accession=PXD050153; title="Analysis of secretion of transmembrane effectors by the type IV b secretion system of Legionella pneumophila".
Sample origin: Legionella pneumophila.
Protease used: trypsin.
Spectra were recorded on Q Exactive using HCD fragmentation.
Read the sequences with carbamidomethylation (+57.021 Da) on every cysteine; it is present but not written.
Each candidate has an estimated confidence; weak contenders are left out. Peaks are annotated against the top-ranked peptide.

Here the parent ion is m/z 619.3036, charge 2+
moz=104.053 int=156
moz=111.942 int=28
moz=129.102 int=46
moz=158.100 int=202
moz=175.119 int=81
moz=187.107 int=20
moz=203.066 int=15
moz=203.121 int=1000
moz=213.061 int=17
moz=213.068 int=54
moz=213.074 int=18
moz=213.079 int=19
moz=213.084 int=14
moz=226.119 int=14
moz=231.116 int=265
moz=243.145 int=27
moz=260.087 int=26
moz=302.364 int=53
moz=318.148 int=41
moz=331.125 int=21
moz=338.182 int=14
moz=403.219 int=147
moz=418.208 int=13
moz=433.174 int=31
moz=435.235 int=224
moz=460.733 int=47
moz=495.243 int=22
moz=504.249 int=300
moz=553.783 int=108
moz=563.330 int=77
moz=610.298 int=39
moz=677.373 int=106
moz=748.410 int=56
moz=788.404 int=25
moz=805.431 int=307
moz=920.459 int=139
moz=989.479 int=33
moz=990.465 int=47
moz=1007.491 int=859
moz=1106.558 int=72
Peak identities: 175.119 -> y1; 338.182 -> y2; 435.235 -> y3; 563.330 -> y4; 677.373 -> y5; 748.410 -> y6; 805.431 -> y7; 403.219 -> y7++; 920.459 -> y8; 460.733 -> y8++; 1007.491 -> y9; 504.249 -> y9++; 1106.558 -> y10; 553.783 -> y10++; 231.116 -> b2; 318.148 -> b3; 433.174 -> b4; 418.208 -> y3-NH3; 788.404 -> y7-NH3; 989.479 -> y9-H2O; 990.465 -> y9-NH3; 495.243 -> y9-H2O++; 203.121 -> a2; 610.298 -> precursor-H2O++; 187.107 -> internal VS; 203.066 -> internal SD; 243.145 -> internal NK; 260.087 -> internal SDG; 331.125 -> internal SDGA; 104.053 -> imm(M)
Candidate peptides:
  MVSDGANKPYR | 99%
PTMs: none
Elemental formula: C52H84N16O17S
Calculated monoisotopic mass: 1236.5921 Da
Intensity explained: 90%
Bonds covered: 10 of 10
Order not shown by the fragments: none